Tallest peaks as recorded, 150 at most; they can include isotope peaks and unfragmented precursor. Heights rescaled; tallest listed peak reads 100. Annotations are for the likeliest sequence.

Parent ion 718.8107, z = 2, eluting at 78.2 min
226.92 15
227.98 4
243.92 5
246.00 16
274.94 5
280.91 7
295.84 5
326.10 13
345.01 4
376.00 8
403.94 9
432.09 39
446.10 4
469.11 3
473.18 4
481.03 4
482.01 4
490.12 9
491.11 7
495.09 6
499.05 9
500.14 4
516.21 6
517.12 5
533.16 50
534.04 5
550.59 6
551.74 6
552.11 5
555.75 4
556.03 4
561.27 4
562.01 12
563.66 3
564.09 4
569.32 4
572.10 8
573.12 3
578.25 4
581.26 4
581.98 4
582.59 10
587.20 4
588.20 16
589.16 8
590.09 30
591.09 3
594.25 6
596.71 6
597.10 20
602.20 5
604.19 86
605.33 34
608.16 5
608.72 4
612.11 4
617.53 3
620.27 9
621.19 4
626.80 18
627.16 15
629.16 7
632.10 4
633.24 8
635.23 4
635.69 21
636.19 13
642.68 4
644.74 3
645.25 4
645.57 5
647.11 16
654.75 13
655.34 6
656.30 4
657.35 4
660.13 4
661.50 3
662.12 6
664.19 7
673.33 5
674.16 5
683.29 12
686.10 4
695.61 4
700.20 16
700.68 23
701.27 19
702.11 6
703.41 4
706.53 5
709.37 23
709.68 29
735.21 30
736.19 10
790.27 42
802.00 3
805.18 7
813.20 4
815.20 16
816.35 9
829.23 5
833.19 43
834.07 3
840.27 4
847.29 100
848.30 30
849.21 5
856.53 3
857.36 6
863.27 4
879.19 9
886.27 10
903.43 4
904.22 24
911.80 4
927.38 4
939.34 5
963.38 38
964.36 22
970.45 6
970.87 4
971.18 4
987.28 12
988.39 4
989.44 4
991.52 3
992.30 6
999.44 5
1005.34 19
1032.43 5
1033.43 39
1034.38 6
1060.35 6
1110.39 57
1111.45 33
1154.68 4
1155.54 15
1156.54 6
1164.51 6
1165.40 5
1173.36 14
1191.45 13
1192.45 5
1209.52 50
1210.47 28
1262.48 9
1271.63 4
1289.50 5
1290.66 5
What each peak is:
- b3, 243.92
- y2, 246.00
- a4, 376.00
- b4, 403.94
- y3, 432.09
- y4, 533.16
- y4 M+1, 534.04
- a5, 562.01
- b5-H2O, 572.10
- b5-H2O M+1, 573.12
- y5-NH3, 587.20
- b5, 590.09
- b5 M+1, 591.09
- y9++, 597.10
- y5, 604.19
- y5 M+1, 605.33
- b6-H2O, 629.16
- b6, 647.11
- y10++, 654.75
- parent-H2O++, 709.68
- y6, 790.27
- b7-H2O, 815.20
- b7-H2O M+1, 816.35
- b7, 833.19
- b7 M+1, 834.07
- y7, 847.29
- y7 M+1, 848.30
- b8-H2O, 886.27
- b8, 904.22
- b9-H2O, 987.28
- b9-H2O M+1, 988.39
- b9, 1005.34
- y8, 1033.43
- y8 M+1, 1034.38
- b10-H2O, 1173.36
- b10, 1191.45
- b10 M+1, 1192.45
- b11, 1262.48
Call: GADC[+57.0215]WGWATWAR [99%]
Molecular formula: C65H85N19O17S; Calculated monoisotopic mass: 1435.6092 Da; Error: -1.6 ppm; Matched intensity: 46%; Cleavages seen: 10 of 11

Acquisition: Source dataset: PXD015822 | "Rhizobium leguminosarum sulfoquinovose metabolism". Sample: Rhizobium cf. leguminosarum. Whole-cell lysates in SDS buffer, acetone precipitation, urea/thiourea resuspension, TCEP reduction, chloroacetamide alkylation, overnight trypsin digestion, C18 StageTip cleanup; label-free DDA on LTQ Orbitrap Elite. The digest was prepared with trypsin. Setup: LTQ Orbitrap Elite, CID. Expect fragment mass errors of up to 0.5 m/z.